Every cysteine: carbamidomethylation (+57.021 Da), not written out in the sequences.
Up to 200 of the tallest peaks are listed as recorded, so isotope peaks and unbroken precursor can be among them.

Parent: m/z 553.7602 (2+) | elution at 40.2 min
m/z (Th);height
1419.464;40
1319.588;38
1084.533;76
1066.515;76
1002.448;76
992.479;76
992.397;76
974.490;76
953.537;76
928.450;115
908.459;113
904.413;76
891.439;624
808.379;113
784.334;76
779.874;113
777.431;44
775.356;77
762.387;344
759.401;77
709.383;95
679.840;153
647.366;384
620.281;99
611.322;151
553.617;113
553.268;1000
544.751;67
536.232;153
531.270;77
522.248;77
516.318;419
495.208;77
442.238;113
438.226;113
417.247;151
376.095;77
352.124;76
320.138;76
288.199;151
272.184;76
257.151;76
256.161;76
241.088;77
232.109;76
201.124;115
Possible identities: {"NTEDMVELR": "99%"}
PTMs: none; Molecular formula: C44H75N13O18S; Error: -1.4 ppm; Observed mass: 1105.506 Da
Matched peaks:
288.199,y2
417.247,y3
516.318,y4
647.366,y5
762.387,y6
891.439,y7
992.479,y8
544.751,prec-H2O++

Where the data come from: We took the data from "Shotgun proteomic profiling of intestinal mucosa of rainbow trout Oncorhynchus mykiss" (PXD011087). Taxonomy: Oncorhynchus mykiss. Recorded for this sample: material: posterior intestinal mucosa; treatment: mock exposure (sterile tryptic soya broth); time: 3 days post exposure; extract: FASP tryptic digest. Digestion: trypsin. MS used: TripleTOF 5600.